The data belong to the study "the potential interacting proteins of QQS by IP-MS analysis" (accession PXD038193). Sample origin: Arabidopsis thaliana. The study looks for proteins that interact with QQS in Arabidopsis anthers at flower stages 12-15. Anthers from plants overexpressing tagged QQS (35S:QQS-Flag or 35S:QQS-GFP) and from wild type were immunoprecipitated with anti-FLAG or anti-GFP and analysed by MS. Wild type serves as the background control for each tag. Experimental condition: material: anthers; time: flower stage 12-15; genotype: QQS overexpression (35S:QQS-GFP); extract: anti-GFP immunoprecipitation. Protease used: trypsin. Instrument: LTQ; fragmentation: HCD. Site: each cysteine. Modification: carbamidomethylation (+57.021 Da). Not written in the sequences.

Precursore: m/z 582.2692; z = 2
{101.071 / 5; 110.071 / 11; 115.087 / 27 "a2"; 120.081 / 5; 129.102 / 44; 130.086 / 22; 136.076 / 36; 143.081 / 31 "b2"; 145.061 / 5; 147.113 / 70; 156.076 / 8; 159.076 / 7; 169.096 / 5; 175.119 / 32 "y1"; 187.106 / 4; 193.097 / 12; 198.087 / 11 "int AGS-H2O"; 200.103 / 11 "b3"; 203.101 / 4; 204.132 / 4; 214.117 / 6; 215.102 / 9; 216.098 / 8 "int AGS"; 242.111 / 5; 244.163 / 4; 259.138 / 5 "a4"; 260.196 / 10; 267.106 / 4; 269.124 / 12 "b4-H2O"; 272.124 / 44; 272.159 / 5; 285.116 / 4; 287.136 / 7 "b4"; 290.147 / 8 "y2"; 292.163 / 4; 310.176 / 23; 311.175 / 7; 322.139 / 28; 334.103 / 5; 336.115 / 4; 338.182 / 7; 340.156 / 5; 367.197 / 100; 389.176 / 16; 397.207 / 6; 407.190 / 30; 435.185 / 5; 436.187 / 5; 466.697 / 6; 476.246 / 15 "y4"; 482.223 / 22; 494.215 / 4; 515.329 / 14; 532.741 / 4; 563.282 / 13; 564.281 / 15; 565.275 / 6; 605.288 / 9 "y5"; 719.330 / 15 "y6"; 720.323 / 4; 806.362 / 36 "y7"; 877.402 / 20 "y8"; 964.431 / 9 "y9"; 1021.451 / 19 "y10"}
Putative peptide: AAGSASNESVDR
Chance of being right: 99%
Runners-up: none in contention
Modifications: none | Elemental formula: C44H74N16O21 | Monoisotopic mass: 1162.5214 Da | Mass error: +2.1 ppm | Matched intensity: 29% | Bond coverage: 9 of 11 | Precursor neutral mass: 1162.524 Da | Residues whose order the peaks leave open: S9-V10